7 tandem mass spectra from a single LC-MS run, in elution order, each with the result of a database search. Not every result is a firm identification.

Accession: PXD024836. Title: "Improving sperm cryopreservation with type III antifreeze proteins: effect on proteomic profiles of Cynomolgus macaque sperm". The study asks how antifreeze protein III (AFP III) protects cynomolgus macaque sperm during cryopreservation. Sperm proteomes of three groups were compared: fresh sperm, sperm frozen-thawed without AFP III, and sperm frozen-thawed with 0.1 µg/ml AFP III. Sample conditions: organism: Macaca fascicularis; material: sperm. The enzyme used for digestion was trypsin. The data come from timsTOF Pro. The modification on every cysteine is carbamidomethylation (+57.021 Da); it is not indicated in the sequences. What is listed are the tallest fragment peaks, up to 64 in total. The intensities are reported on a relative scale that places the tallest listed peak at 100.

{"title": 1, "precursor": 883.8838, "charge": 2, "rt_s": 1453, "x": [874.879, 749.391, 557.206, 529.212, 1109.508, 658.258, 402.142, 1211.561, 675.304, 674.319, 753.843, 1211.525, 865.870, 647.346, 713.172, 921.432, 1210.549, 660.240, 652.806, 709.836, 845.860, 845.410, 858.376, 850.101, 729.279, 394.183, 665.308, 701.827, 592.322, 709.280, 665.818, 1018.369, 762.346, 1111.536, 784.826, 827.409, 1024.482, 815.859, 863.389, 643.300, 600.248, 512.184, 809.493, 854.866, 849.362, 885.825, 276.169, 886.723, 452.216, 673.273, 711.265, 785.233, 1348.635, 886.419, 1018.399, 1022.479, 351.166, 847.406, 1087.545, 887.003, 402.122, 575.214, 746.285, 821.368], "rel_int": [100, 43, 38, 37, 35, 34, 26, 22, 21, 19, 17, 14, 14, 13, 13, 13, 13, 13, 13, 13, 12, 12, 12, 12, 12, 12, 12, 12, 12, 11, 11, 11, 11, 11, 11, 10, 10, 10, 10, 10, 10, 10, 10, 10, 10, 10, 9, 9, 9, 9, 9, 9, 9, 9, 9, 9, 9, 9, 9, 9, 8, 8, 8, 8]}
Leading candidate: CTSAHTSTGDGTAMITR (0.99)
Monoisotopic mass: 1765.7723 Da
Order not shown by the fragments: C1-S3, G9-D10, G11-I15, T16-R17
Interpreted peaks: [(874.879, "prec-18^2"), (749.391, "y7"), (557.206, "b5"), (529.212, "b11-18^2"), (1109.508, "y11"), (658.258, "b6"), (402.142, "b4-18"), (674.319, "y13^2"), (921.432, "y9"), (1210.549, "y12"), (709.836, "y14^2"), (665.308, "y13-18^2"), (665.818, "y13-17^2"), (276.169, "y2"), (452.216, "y9-18^2"), (1018.399, "b10"), (1022.479, "y10"), (847.406, "y8-17")]

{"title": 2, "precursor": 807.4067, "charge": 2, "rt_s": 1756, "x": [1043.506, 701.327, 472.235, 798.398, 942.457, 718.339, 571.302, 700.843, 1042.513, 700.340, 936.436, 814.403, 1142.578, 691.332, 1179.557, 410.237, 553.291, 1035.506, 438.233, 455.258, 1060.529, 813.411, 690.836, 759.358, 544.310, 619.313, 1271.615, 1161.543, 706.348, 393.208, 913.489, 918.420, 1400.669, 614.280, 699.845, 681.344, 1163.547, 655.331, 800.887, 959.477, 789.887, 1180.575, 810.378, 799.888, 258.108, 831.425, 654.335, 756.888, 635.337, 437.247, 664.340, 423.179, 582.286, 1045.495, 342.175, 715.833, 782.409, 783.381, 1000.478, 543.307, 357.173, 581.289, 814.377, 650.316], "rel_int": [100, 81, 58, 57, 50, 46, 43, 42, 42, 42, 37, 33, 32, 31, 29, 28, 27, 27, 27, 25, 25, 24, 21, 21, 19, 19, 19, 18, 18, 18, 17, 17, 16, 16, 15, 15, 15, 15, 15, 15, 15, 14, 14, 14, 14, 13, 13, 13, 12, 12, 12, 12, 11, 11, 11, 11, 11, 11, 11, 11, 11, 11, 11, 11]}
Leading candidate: unassigned

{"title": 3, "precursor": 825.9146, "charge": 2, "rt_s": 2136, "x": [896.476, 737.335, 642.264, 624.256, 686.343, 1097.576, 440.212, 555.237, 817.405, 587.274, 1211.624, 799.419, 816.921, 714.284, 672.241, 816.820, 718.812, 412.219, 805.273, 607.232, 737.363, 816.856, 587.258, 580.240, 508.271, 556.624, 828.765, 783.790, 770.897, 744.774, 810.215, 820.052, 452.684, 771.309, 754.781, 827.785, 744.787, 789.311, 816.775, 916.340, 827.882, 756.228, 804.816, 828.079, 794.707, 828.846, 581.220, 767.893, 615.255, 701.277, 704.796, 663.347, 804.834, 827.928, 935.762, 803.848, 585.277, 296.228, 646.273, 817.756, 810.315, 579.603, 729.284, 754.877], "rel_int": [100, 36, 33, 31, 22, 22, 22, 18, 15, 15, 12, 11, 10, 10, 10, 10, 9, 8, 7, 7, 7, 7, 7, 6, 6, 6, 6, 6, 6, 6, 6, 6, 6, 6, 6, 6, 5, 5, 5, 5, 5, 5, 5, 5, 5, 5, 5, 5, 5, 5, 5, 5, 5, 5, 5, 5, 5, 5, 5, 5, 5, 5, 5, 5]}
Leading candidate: [Glu->pyro-Glu]-ETNLDSLPLVDTHSK (0.75)
Interpreted peaks: [(896.476, "y8"), (737.335, "b7-18"), (642.264, "b6"), (624.256, "b6-18"), (686.343, "y6"), (440.212, "b4"), (555.237, "b5"), (817.405, "prec-17^2"), (587.274, "y5"), (1211.624, "y11"), (799.419, "y7"), (412.219, "a4")]

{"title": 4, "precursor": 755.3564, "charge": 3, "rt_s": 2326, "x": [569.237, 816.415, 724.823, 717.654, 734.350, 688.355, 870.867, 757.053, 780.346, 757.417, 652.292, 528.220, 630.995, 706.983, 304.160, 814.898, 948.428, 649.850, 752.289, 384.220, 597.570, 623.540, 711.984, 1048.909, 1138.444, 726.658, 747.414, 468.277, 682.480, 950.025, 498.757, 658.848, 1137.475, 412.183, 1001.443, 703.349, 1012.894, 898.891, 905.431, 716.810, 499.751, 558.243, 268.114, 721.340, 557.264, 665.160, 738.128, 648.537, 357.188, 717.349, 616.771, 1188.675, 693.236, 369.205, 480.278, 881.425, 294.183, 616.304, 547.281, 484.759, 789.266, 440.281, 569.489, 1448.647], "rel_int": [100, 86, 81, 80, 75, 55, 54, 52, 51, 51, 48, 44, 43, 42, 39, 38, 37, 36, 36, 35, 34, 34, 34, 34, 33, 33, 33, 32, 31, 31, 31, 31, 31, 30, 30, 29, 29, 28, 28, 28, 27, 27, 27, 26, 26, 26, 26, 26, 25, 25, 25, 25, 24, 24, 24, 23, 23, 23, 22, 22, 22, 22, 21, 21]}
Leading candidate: no reliable match

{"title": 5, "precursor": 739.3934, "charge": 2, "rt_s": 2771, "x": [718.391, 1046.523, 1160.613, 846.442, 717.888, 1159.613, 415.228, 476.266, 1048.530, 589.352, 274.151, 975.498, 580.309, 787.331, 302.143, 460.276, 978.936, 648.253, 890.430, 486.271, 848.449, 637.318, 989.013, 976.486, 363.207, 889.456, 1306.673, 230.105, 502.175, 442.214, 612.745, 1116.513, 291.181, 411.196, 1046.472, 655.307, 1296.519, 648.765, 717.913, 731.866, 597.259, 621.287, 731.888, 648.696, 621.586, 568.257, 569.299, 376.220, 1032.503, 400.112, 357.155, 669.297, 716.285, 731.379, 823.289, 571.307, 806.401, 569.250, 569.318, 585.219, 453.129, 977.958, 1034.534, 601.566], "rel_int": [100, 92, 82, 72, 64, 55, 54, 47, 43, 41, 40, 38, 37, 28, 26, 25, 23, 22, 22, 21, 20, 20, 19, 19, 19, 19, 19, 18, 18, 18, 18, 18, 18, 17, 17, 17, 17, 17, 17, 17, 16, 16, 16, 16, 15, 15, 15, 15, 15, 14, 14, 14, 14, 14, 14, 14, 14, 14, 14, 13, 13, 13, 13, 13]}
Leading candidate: K[Carbamyl]FLAEQEITDLK (0.90)
Monoisotopic mass: 1476.7824 Da
Order not shown by the fragments: T9-K12
Interpreted peaks: [(718.391, "y6"), (1046.523, "y9"), (846.442, "y7"), (1159.613, "y10"), (415.228, "b3-17"), (476.266, "y4"), (589.352, "y5"), (975.498, "y8"), (580.309, "y10^2"), (302.143, "b2-17"), (486.271, "b4-17"), (1306.673, "y11"), (291.181, "a2"), (571.307, "y10-18^2")]

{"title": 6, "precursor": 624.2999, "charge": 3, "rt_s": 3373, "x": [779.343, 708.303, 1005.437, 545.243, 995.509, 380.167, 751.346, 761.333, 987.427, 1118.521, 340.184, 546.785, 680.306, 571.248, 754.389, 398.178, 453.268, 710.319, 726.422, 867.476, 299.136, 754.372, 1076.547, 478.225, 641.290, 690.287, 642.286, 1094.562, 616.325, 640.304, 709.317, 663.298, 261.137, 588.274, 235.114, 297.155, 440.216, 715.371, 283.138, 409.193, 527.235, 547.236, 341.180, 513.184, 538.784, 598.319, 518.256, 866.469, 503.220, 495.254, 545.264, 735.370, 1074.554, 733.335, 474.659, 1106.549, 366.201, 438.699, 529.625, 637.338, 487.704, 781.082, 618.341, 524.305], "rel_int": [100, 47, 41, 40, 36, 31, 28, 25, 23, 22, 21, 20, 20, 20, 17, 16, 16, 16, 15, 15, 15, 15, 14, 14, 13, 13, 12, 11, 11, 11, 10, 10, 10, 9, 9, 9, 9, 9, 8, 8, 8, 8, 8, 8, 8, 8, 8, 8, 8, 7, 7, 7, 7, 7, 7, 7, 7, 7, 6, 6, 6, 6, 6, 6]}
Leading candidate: not identified

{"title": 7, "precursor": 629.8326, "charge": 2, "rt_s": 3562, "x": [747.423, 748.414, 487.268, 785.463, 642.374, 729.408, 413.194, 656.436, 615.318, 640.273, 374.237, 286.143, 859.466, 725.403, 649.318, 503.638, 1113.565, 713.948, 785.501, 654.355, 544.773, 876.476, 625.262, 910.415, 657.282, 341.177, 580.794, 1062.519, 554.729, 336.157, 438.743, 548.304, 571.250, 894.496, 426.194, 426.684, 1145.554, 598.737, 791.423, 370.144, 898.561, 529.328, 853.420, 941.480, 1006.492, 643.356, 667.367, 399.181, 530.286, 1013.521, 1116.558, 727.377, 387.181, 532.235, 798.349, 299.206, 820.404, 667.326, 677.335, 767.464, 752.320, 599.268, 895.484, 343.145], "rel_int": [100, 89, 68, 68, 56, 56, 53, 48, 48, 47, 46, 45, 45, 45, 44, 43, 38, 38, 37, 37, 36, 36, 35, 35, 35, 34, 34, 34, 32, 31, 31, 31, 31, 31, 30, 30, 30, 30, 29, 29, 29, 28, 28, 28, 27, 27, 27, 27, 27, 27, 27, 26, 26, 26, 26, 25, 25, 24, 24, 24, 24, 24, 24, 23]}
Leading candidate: not identified